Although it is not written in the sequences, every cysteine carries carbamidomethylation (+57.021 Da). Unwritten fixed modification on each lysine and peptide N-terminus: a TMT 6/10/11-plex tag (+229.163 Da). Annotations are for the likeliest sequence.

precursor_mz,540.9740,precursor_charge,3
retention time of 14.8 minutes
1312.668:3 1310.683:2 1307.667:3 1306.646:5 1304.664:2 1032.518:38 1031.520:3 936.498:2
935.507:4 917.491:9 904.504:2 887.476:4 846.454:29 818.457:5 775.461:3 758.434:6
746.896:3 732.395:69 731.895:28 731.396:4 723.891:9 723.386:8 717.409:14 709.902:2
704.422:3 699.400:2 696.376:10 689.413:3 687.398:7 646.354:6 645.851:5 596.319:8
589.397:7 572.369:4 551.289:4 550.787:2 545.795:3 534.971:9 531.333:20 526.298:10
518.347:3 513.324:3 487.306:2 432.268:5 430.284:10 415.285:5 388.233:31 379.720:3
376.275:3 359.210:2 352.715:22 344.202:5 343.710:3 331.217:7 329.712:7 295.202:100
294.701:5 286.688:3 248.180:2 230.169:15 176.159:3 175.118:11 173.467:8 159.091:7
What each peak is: 159.091 imm. W, 175.118 y1, 230.169 whole tag, 286.688 y3-NH3++, 295.202 y3++, 331.217 b1, 344.202 y4-NH3++, 352.715 y4++, 379.720 y5-NH3++, 388.233 y5++, 415.285 int. GK, 430.284 b2, 513.324 b3-H2O, 531.333 b3, 534.971 precursor-H2O+++, 545.795 y7++, 572.369 y3-NH3, 589.397 y3, 596.319 y8++, 645.851 y9++, 646.354 y9++ iso1, 687.398 y4-NH3, 689.413 a4, 699.400 b4-H2O, 704.422 y4, 717.409 b4, 758.434 y5-NH3, 775.461 y5, 818.457 a5, 846.454 b5, 887.476 y6-NH3, 904.504 y6, 917.491 b6, 1032.518 b7
Rank 1: TVTWEAN(+0.98)GKR [0.99]
Molecular formula: C66[13C]8H119N17[15N]2O21; Calculated mass: 1619.9037 Da; Precursor mass error: -2.2 ppm; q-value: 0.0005; Protein: T-complex protein 1 subunit gamma (CTHT_0002430, G0RZC0); Residues: 204-213; Organism: Chaetomium thermophilum; Measured neutral mass: 1619.900 Da; Residues whose order the peaks leave open: G8-K9

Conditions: The sample under study is from Thermochaetoides thermophila. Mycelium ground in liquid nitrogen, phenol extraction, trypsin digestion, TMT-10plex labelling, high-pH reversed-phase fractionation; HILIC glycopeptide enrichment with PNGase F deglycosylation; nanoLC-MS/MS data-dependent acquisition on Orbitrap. Sample details: strain: CGMCC 3.17990; material: mycelium; medium: CCM medium; time: 3 days growth; temperature: 30, 50 and 55 °C mixed in one TMT set; fraction: 5. enzyme=trypsin. Fragmentation by HCD; spectra measured on Q Exactive Plus.